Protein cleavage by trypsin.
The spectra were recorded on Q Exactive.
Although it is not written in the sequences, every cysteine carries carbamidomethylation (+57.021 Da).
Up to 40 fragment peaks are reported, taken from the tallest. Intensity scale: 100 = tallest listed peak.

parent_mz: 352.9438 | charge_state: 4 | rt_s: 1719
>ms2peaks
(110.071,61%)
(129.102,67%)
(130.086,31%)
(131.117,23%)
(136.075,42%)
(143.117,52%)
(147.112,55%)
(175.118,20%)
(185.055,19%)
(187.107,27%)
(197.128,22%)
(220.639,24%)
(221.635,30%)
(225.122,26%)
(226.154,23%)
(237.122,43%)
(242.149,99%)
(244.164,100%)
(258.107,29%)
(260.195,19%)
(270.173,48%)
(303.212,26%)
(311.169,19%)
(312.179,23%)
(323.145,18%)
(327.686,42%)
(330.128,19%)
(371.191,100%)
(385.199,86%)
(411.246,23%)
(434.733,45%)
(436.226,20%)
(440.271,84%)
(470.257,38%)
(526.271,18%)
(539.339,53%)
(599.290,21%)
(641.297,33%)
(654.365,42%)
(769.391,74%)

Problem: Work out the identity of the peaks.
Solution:
147.112: y1
303.212: y2
440.271: y3
220.639: y3^2+
539.339: y4
270.173: y4^2+
654.365: y5
327.686: y5^2+
769.391: y6
385.199: y6^2+
434.733: y7^2+
242.149: b2
371.191: b3
470.257: b4
129.102: y1-18
130.086: y1-17
225.122: b2-17
258.107: int(QE)
330.128: int(VDD)
110.071: imm. H

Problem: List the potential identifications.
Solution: IQEVAVDDVHRK
Confidence: firm

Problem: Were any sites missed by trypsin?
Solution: Missed sites: 1, after R11.

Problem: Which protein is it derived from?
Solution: SLC3A1 (MEDL_48134, A0A8S3TWK2), residues 446 to 457 (not unique: other genes encoding it, 1).

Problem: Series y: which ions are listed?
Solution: y1, y2, y3, y4, y5, y6 and y7.